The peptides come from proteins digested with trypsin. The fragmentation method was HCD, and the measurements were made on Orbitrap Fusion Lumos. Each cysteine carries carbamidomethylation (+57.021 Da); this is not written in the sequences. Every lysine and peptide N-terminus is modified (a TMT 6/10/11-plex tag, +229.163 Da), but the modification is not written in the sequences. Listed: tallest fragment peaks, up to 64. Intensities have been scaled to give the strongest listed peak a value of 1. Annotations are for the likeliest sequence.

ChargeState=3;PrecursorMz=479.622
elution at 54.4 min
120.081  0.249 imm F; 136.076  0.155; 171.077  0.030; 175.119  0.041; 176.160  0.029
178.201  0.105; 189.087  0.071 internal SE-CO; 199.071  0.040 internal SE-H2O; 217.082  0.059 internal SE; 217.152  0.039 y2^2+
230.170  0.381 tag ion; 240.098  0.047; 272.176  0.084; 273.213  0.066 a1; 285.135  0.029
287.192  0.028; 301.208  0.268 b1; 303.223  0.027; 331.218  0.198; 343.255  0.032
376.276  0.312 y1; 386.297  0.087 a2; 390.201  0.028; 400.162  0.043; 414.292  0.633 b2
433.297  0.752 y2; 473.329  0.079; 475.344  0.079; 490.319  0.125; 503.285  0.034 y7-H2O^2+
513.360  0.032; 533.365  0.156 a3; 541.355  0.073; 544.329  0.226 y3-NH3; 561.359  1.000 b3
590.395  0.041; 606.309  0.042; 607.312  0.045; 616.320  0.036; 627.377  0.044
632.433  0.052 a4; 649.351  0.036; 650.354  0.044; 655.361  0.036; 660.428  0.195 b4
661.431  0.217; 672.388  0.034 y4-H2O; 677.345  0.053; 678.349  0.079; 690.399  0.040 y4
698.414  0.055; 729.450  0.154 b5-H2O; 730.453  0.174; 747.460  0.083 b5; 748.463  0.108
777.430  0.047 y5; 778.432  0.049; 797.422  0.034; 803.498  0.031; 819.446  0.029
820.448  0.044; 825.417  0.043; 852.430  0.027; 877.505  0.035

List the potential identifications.
ALFVSEQGK
How sure: very high, 99%

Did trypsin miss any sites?
None were missed.